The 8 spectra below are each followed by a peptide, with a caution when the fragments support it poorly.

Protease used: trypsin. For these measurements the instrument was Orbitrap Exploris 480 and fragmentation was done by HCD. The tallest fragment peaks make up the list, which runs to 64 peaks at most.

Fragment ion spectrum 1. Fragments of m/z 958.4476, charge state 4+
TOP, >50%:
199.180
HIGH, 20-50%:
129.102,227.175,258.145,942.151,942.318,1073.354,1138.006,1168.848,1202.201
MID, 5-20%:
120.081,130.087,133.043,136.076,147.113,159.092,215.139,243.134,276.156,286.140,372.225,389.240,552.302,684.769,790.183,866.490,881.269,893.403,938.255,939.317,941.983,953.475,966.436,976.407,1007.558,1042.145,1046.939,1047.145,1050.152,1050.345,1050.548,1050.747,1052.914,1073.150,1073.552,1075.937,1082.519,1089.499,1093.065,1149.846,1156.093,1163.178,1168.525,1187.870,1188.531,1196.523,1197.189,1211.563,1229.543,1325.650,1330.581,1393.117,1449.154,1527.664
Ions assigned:
y1 147.11
y2 276.16
y3 389.24
y4 552.30
y7 953.48
y8 1082.52
y9 1211.56
y19++ 1138.01
y30+++ 1168.53
y31+++ 1202.20
b2 227.18
b20++ 1089.50
y1-H2O 129.10
y1-NH3 130.09
y2-H2O 258.15
b22-H2O++ 1188.53
a2 199.18
imm(C(cam)) 133.04
imm(Y) 136.08
Call: LITGC(+57.02)YNILANHADPNSGLDESILEEC(+57.02)LQYLEK, carrying a potassium ion in place of a proton (+37.956 Da) at an undetermined site
Chance of being right: 40%

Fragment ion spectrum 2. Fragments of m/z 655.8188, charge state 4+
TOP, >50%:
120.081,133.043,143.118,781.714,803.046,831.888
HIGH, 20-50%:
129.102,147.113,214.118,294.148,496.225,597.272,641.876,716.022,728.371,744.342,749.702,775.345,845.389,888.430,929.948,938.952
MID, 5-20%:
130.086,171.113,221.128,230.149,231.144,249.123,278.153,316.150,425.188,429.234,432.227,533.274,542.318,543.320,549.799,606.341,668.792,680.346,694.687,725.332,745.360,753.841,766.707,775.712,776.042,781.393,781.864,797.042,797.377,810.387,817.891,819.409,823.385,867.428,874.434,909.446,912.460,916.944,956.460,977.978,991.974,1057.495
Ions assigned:
y1 147.11
y2 294.15
y3 425.19
y4 496.23
y5 597.27
y6 744.34
y7 845.39
y18+++ 716.02
y19+++ 749.70
y20+++ 803.05
b2 214.12
b13++ 775.35
b14++ 831.89
b15++ 888.43
b16++ 938.95
y1-H2O 129.10
y1-NH3 130.09
y2-CH4SO 230.15
y4-CH4SO 432.23
y5-CH4SO 533.27
y6-CH4SO 680.35
y7-CH4SO 781.39
b16-H2O++ 929.95
TF-CO internal 221.13
TF internal 249.12
imm(F) 120.08
imm(C(cam)) 133.04
Call: (+43.01)-GLC(+57.02)TGC(+57.02)SRLDRTEIITFTAMM(+15.99)K
Chance of being right: 40%
Close rivals: (+43.01)-GLC(+57.02)TGC(+57.02)SRLDRTEIITFTAM(+15.99)MK (prob. 30%)
The fragments leave the site open.

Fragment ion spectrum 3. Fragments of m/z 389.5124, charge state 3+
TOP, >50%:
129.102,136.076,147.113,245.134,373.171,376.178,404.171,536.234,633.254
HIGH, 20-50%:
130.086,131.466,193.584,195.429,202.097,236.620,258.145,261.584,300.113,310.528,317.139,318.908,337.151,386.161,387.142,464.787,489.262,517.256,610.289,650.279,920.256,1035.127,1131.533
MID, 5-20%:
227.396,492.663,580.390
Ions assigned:
y1 147.11
y3 373.17
y4 536.23
y5 650.28
b2 317.14
b3 404.17
b4 517.26
y1-H2O 129.10
y1-NH3 130.09
y2-H2O 258.15
y5-NH3 633.25
b2-NH3 300.11
b3-H2O 386.16
b3-NH3 387.14
b3-H2O++ 193.58
a3 376.18
a4 489.26
imm(Y) 136.08
Call: C(+57.02)RSINYD(-18.01)EK
Chance of being right: 50%
Close rivals: C(+57.02)RSINYDE(-18.01)K (prob. 40%)
The fragments leave the site open.

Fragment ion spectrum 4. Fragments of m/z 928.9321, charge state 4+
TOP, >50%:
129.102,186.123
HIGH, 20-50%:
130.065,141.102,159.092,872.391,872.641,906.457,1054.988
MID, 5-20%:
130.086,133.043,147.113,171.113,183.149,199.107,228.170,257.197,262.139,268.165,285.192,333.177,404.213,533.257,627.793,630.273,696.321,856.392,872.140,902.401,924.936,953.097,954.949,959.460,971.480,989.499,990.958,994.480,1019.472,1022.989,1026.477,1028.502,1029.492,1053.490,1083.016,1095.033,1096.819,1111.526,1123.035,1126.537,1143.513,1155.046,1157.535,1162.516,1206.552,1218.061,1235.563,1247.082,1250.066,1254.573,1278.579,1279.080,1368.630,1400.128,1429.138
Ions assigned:
y1 147.11
y2 262.14
y3 333.18
y4 404.21
y5 533.26
y6 696.32
y8 906.46
y9 1053.49
y16++ 990.96
y17++ 1026.48
y18++ 1083.02
y19++ 1126.54
y20++ 1206.55
y21++ 1250.07
y24++ 1400.13
y30+++ 1143.51
b1 186.12
b2 285.19
b9 971.48
b10 1028.50
y1-H2O 129.10
y1-NH3 130.09
y9-CH4SO 989.50
y17-CH4SO++ 994.48
y21-CH4SO++ 1218.06
b2-NH3 268.17
a2 257.20
PT-CO internal 171.11
PT internal 199.11
PTSNTE internal 630.27
imm(C(cam)) 133.04
imm(W) 159.09
Call: (+57.02)-KVPTSNTEGGWSC(+57.02)SLAEYIRHNDM(+15.99)PIYEAADK
Chance of being right: 70%
Close rivals: K(+57.02)VPTSNTEGGWSC(+57.02)SLAEYIRHNDM(+15.99)PIYEAADK (prob. 5%)
The fragments leave the site open.

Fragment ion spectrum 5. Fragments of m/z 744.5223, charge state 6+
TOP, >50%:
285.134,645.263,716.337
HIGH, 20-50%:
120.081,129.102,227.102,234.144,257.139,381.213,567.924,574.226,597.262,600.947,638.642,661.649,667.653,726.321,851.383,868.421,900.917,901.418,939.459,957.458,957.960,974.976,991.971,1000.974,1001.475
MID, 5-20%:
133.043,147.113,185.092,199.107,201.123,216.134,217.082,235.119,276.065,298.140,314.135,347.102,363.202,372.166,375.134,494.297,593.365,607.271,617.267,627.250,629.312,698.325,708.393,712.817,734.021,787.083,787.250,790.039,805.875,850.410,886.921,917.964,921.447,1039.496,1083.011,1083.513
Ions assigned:
y1 147.11
y2 234.14
y3 381.21
y4 494.30
y5 593.37
y6 708.39
y7 868.42
y8 939.46
y17++ 974.98
y18++ 1039.50
y19++ 1083.01
b2 285.13
b3 372.17
b5 574.23
b6 645.26
b14++ 851.38
b14+++ 567.92
b15++ 900.92
b15+++ 600.95
b16++ 957.46
b16+++ 638.64
b17++ 1000.97
b17+++ 667.65
y1-H2O 129.10
y2-H2O 216.13
y3-H2O 363.20
y8-H2O 921.45
b6-H2O 627.25
b7-H2O 726.32
b17-H2O++ 991.97
a2 257.14
a6 617.27
SP internal 185.09
PE-CO internal 199.11
LS internal 201.12
SE internal 217.08
PE internal 227.10
PH internal 235.12
C(+57.02)D internal 276.07
PEA internal 298.14
SPE internal 314.14
AC(+57.02)D internal 347.10
C(+57.02)DV internal 375.13
imm(F) 120.08
imm(C(cam)) 133.04
b15++ iso1 901.42
b16++ iso1 957.96
b17++ iso1 1001.48
y19++ iso1 1083.51
Call: HFSSDAVPHPRFYC(+57.02)VLSPEASEDDLNRLD(-18.01)SVAC(+57.02)DVLFSK
Chance of being right: 20%
Close rivals: HFSSDAVPHPRFYC(+57.02)VLSPEASED(-18.01)DLNRLDSVAC(+57.02)DVLFSK (prob. 20%); HFSSDAVPHPRFYC(+57.02)VLSPEASEDD(-18.01)LNRLDSVAC(+57.02)DVLFSK (prob. 20%); HFSSDAVPHPRFYC(+57.02)VLSPEASEDDLNRLDS(-18.01)VAC(+57.02)DVLFSK (prob. 20%)
The fragments leave the site open.

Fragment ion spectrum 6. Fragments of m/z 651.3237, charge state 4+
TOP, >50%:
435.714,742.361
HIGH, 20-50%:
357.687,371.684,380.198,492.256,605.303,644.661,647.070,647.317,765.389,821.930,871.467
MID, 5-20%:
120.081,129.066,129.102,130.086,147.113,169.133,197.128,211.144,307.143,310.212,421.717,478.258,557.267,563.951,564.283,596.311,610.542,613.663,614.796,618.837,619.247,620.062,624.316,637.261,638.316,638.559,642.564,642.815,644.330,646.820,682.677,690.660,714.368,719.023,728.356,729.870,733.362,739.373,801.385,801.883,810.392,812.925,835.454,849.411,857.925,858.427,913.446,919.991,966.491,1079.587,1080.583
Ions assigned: -
Call: no confident match

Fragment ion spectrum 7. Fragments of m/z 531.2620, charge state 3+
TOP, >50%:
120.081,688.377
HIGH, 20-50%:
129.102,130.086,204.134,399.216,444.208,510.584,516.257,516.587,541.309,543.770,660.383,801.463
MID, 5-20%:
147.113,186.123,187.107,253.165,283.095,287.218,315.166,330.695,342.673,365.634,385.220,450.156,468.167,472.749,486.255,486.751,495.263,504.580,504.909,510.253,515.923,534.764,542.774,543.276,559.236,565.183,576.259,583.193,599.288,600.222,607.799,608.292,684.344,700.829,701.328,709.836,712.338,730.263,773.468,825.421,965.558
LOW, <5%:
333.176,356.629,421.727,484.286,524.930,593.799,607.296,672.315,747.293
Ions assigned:
y1 147.11
y2 204.13
y3 333.18
y5 600.22
y6 747.29
b3 385.22
b4 484.29
y1-H2O 129.10
y1-NH3 130.09
y2-H2O 186.12
y2-NH3 187.11
y3-H2O 315.17
y4-H2O 468.17
y5-NH3 583.19
y6-NH3 730.26
y6-NH3++ 365.63
b2-NH3 253.17
imm(F) 120.08
Call: IRDVTFLFNEEGK, carrying an aluminium ion in place of three protons (+23.958 Da) at an undetermined site
Chance of being right: 90%

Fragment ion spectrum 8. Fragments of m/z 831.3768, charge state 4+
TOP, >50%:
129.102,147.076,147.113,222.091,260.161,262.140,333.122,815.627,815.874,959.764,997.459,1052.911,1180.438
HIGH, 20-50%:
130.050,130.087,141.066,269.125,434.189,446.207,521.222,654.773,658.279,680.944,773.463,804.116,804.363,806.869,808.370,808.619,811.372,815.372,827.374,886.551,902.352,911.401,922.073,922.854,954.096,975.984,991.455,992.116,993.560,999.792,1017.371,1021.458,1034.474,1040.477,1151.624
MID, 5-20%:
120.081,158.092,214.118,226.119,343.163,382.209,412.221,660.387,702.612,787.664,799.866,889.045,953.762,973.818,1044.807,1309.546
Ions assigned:
y1 147.11
y2 262.14
y4 434.19
y5 521.22
y6 658.28
y8 902.35
y9 1017.37
y10 1180.44
y11++ 654.77
y15++ 922.85
y17++ 1052.91
y21+++ 889.05
y22+++ 922.07
y23+++ 959.76
y24+++ 997.46
b2 333.12
b3 446.21
y1-H2O 129.10
y1-NH3 130.09
b2-CH4SO 269.13
b3-CH4SO 382.21
parent-CH4SO++++ 815.37
imm(F) 120.08
parent-CH4SO++++ iso1 815.63
parent-CH4SO++++ iso2 815.87
Call: (+57.02)-M(+15.99)QILVERFKPYC(+57.02)NFDKYDEDHSGDDK
Chance of being right: 70%